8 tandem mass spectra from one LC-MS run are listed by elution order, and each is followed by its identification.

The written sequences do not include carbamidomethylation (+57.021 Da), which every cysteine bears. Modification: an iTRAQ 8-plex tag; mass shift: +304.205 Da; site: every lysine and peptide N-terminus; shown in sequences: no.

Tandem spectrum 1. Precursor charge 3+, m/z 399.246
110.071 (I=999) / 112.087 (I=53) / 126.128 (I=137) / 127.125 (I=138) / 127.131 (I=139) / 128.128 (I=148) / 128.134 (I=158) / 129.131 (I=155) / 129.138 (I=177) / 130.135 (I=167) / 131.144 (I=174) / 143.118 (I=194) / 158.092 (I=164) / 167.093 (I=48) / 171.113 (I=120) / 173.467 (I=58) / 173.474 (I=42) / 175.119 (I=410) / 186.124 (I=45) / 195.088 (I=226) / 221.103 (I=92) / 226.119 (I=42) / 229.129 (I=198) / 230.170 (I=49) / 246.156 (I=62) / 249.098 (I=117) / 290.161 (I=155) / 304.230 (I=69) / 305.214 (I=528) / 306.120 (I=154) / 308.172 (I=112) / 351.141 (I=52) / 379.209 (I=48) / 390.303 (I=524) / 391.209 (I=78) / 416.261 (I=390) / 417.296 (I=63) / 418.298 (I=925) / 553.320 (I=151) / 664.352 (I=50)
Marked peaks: 110.071 is imm(H), 418.298 is b1, 305.214 is tag ion, 390.303 is a1, 175.119 is y1, 416.261 is y4, 195.088 is int(HG), 229.129 is y2-NH3, 143.118 is int(GL-CO), 158.092 is y1-NH3, 553.320 is y5, 171.113 is int(GL), 308.172 is int(HGL), 246.156 is y2, 112.087 is imm(R-NH3), 664.352 is y6-NH3, 167.093 is int(HG-CO), 379.209 is int(HGLA), 226.119 is int(PQ)
Best candidate: LPQHGLAR - 99%
Modified residues: only the fixed ones
Measured neutral mass: 1194.716 Da

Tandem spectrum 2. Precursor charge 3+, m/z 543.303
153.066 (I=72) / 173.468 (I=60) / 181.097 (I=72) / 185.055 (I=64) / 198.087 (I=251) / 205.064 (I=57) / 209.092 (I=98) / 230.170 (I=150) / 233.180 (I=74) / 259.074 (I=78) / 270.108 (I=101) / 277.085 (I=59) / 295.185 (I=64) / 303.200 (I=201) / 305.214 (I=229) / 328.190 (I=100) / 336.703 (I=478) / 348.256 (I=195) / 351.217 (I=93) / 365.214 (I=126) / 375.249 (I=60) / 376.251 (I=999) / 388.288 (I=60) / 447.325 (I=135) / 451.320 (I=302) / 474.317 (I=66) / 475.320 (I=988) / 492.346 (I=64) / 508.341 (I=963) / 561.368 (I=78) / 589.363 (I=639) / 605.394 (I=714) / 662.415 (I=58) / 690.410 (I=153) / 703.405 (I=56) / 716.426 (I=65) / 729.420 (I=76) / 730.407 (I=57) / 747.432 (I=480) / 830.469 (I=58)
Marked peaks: 376.251 is b1, 475.320 is b2, 508.341 is y2, 605.394 is y3, 589.363 is b3, 747.432 is b5, 451.320 is y1, 305.214 is tag ion, 303.200 is y3++, 348.256 is a1, 690.410 is b4, 447.325 is a2, 259.074 is int(M(ox)E-H2O), 561.368 is a3, 729.420 is b5-H2O, 716.426 is y4-H2O, 277.085 is int(M(ox)E), 662.415 is a4, 830.469 is b6-CH4SO, 730.407 is b5-NH3, 205.064 is int(GM(ox))
Best candidate: AVNTGM(ox)EPGK - 99%
Modified residues: oxidation on M6
Measured neutral mass: 1626.887 Da

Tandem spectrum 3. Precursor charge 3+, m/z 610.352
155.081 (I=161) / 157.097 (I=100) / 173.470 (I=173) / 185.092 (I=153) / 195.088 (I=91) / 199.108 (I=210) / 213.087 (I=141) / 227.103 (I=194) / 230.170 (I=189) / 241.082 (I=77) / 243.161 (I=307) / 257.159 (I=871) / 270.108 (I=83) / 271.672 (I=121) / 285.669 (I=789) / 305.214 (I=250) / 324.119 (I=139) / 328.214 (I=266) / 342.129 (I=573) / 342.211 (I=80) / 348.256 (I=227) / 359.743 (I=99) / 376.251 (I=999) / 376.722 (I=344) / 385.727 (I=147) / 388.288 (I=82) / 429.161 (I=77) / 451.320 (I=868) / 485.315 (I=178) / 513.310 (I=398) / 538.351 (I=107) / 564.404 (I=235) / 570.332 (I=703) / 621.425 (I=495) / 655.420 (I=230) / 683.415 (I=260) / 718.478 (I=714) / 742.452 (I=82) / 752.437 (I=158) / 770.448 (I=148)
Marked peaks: 376.251 is b1, 257.159 is b2++, 451.320 is y1, 285.669 is b3++, 718.478 is y4, 570.332 is b3, 342.129 is int(PED), 621.425 is y3, 513.310 is b2, 376.722 is b5-H2O++, 683.415 is b4, 305.214 is tag ion, 564.404 is y2, 655.420 is a4, 348.256 is a1, 199.108 is int(PE-CO), 227.103 is int(PE), 485.315 is a2, 155.081 is int(PG), 752.437 is b5-H2O, 185.092 is int(SP), 770.448 is b5, 385.727 is b5++, 213.087 is int(DP), 324.119 is int(PED-H2O), 157.097 is int(SP-CO), 359.743 is y4++, 195.088 is int(HG), 270.108 is int(DPG), 742.452 is a5, 342.211 is b4++, 429.161 is int(SPED)
Best candidate: AHGLSPEDPGLK - 99%
Modified residues: only the fixed ones
Measured neutral mass: 1828.034 Da

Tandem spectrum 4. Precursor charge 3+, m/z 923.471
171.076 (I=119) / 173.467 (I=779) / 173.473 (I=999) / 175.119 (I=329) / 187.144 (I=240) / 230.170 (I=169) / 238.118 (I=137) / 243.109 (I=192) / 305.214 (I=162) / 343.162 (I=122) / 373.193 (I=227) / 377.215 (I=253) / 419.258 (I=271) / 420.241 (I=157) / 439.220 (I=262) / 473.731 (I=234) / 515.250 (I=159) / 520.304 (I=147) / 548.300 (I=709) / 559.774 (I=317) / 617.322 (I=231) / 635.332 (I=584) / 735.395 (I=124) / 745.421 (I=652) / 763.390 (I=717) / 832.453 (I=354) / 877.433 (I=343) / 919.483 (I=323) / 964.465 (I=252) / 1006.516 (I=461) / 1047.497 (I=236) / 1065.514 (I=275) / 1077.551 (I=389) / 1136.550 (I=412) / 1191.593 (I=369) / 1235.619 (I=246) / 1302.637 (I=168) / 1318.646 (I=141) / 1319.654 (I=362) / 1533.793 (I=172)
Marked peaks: 763.390 is b4, 548.300 is b2, 745.421 is y7, 635.332 is b3, 1006.516 is y10, 1136.550 is b8, 1077.551 is y11, 1191.593 is y12, 1319.654 is y13, 832.453 is y8, 877.433 is b5, 175.119 is y1, 919.483 is y9, 1065.514 is b7, 419.258 is b1, 377.215 is y3, 964.465 is b6, 1235.619 is b9, 1047.497 is b7-H2O, 617.322 is b3-H2O, 243.109 is int(QN), 1533.793 is y15, 1302.637 is y13-NH3, 305.214 is tag ion, 520.304 is a2, 1318.646 is b10-H2O, 735.395 is a4, 343.162 is int(SSPA)
Best candidate: NESQNSTAVTLQNASSSPASITTR - 99%
Modified residues: only the fixed ones
Measured neutral mass: 2767.391 Da

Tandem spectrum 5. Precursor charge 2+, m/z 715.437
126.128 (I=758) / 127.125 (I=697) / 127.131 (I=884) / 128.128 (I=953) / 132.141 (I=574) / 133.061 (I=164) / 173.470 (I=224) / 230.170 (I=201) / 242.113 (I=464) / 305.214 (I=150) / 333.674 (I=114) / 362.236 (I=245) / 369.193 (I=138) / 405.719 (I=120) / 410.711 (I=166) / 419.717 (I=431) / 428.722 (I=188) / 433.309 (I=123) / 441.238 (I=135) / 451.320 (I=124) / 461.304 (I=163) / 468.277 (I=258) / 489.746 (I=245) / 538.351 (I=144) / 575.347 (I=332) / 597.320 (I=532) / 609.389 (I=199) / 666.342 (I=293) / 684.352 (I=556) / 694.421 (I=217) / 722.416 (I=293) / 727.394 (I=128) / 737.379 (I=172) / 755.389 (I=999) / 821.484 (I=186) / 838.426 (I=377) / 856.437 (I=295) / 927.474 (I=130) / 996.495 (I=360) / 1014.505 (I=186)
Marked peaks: 575.347 is b3, 722.416 is b4, 362.236 is b1, 694.421 is a4, 609.389 is y3, 821.484 is b5, 461.304 is b2, 305.214 is tag ion, 538.351 is y2, 451.320 is y1, 433.309 is a2
Best candidate: GVNFVASK - 90%
Modified residues: only the fixed ones
Measured neutral mass: 1428.859 Da

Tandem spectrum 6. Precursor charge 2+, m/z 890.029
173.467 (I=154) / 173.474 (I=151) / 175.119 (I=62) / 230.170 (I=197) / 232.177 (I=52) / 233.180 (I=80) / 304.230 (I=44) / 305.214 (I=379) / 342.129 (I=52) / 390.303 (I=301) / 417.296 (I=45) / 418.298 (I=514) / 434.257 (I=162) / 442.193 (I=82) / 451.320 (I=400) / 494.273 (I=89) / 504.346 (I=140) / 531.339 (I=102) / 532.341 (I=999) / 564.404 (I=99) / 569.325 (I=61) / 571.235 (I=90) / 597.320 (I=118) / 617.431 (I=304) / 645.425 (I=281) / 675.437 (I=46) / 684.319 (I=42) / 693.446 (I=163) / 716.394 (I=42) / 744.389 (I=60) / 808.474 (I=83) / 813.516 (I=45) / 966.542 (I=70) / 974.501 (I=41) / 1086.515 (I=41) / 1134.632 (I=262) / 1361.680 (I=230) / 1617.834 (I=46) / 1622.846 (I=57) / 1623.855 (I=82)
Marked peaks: 532.341 is b2, 418.298 is b1, 451.320 is y1, 305.214 is tag ion, 617.431 is a3, 390.303 is a1, 645.425 is b3, 1134.632 is y8, 693.446 is y3, 504.346 is a2, 564.404 is y2, 571.235 is int(PAGTDE), 808.474 is y4, 442.193 is int(PAGTD), 966.542 is y6, 675.437 is y3-H2O, 813.516 is b5
Best candidate: LNIPAGTDEIK - 99%
Modified residues: only the fixed ones
Measured neutral mass: 1778.043 Da

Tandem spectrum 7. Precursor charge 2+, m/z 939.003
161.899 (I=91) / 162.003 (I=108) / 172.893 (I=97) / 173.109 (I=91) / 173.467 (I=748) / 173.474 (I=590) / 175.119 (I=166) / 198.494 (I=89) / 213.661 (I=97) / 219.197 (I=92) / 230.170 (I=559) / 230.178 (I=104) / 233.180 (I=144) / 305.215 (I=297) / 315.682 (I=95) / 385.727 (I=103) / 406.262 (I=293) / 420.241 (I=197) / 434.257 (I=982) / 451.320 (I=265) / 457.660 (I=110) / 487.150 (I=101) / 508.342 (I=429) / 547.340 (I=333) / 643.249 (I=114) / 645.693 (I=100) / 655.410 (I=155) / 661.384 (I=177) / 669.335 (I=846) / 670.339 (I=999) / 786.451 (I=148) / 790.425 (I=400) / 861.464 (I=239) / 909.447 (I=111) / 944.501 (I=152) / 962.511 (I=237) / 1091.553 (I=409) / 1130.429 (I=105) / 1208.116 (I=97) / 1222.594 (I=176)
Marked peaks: 434.257 is b1, 508.342 is y2, 1091.553 is b7, 790.425 is b4, 547.340 is b2, 305.215 is tag ion, 406.262 is a1, 451.320 is y1, 861.464 is b5, 962.511 is b6, 661.384 is b3, 1222.594 is b8, 655.410 is y3, 944.501 is b6-H2O, 786.451 is y4
Best candidate: ELNEATEMFGK - 99%
Modified residues: only the fixed ones
Measured neutral mass: 1875.991 Da

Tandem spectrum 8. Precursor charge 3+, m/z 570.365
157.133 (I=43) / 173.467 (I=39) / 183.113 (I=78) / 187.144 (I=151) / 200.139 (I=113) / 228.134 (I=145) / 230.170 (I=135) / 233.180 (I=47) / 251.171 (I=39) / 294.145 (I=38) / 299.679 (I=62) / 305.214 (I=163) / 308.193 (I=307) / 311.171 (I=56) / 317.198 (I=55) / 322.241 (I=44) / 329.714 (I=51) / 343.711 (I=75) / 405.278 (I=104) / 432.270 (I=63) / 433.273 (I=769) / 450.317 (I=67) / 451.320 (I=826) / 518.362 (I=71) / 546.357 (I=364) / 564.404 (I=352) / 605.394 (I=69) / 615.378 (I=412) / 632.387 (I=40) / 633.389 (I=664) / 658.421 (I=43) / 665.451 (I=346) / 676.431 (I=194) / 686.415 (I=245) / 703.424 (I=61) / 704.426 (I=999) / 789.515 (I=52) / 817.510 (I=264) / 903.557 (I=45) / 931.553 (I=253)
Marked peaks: 704.426 is b4, 451.320 is y1, 433.273 is b1, 633.389 is b3, 615.378 is b3-H2O, 546.357 is b2, 564.404 is y2, 665.451 is y3, 817.510 is b5, 931.553 is b6, 686.415 is b4-H2O, 676.431 is a4, 305.214 is tag ion, 228.134 is int(LN), 200.139 is int(LN-CO), 405.278 is a1, 518.362 is a2, 605.394 is a3, 789.515 is a5, 903.557 is a6
Best candidate: QLSALNITIK - 99%
Modified residues: only the fixed ones
Measured neutral mass: 1708.073 Da

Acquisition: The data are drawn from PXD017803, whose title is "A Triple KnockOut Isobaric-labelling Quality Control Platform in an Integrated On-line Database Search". Organism: Saccharomyces cerevisiae. The study presents a quality control platform for isobaric-tag (TMTpro) quantification built on a Triple Knock-Out yeast digest standard, in which knockout channels reveal ratio compression from ion interference. Labelled standard digests are acquired with different acquisition methods to compare interference and instrument performance. Yeast digests labelled with TMTpro following the SL-TMT protocol; analysed on Orbitrap Fusion/Fusion Lumos by real-time search SPS-MS3 or high-resolution MS2. The peptides result from digestion with trypsin. Ions fragmented via HCD.